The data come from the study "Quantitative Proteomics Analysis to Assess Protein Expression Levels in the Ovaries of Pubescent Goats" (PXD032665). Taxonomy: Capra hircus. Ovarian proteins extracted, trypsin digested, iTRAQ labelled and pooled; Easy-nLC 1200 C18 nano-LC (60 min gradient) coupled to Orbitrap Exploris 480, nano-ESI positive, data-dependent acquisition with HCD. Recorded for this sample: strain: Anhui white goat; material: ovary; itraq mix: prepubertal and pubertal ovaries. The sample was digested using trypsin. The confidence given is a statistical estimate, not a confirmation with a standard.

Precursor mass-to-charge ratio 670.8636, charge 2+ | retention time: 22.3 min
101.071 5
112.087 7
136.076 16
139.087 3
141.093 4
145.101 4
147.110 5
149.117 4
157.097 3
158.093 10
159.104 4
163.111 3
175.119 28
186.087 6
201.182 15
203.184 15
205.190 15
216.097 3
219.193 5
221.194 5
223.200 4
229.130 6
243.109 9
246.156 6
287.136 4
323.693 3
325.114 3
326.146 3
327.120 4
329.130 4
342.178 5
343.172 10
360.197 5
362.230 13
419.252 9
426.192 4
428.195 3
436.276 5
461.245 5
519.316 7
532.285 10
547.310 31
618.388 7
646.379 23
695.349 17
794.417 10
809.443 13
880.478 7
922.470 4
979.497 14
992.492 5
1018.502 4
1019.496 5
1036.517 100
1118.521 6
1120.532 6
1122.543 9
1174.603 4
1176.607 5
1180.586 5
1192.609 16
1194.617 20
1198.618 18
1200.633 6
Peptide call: [iTRAQ8plex]-GGQVYATNAR
Confidence: 99%
Formula: C50[13C]7H93N18[15N]O18; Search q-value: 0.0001; Protein match: SEC24 homolog D, COPII coat complex component (SEC24D, A0A452G372); Neutral mass: 1339.713 Da
Labelled peaks: 101.07 is imm(Q), 112.09 is imm(R-NH3), 136.08 is imm(Y), 158.09 is y1-NH3, 175.12 is y1, 229.13 is y2-NH3, 246.16 is y2, 287.14 is int. ATN, 343.17 is y3-NH3, 360.20 is y3, 362.23 is b1, 419.25 is b2, 461.25 is y4, 519.32 is a3, 532.29 is y5, 547.31 is b3, 618.39 is a4, 646.38 is b4, 695.35 is y6, 794.42 is y7, 809.44 is b5, 880.48 is b6, 922.47 is y8, 979.50 is y9